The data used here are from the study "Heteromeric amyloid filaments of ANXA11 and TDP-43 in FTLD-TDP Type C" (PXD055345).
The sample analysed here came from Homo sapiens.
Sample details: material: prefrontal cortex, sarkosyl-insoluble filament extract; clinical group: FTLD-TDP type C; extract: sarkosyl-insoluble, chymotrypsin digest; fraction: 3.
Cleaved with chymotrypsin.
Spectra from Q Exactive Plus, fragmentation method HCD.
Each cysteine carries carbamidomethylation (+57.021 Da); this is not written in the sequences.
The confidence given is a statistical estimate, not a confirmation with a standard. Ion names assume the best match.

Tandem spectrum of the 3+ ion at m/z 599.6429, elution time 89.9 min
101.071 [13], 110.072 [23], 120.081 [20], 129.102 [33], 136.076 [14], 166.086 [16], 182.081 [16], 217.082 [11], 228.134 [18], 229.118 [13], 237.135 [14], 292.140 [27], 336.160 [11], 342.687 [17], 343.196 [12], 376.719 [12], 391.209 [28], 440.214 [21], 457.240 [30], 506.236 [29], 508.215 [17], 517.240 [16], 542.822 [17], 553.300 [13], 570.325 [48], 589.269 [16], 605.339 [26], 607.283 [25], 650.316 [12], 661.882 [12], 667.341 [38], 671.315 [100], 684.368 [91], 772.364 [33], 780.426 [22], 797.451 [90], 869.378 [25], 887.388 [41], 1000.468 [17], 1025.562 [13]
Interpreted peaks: 166.086 -> y1 +F, 517.240 -> y4 +HVD, 671.315 -> y6 +PG, 336.160 -> y6 2+, 772.364 -> y7 +T, 887.388 -> y8 +D, 1000.468 -> y9 +I, 343.196 -> b3 +KDV, 457.240 -> b4 +N, 570.325 -> b5 +I, 684.368 -> b6 +N, 342.687 -> b6 2+, 797.451 -> b7 +I, 1025.562 -> b9 +ID, 869.378 -> y8-H2O, 440.214 -> b4-NH3, 553.300 -> b5-NH3, 667.341 -> b6-NH3, 780.426 -> b7-NH3, 217.082 -> internal-DT, 228.134 -> internal-NI, 229.118 -> internal-ID, 237.135 -> internal-HV, 292.140 -> internal-PGH, 391.209 -> internal-PGHV, 506.236 -> internal-PGHVD, 110.072 -> imm(H), 120.081 -> imm(F)
ID: KDVNINIIDTPGHVDF (99%)
Mods: none; Chemical formula: C80H125N21O26; Theoretical neutral mass: 1795.9105 Da; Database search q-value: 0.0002; Species: Homo sapiens; Neutral mass: 1795.907 Da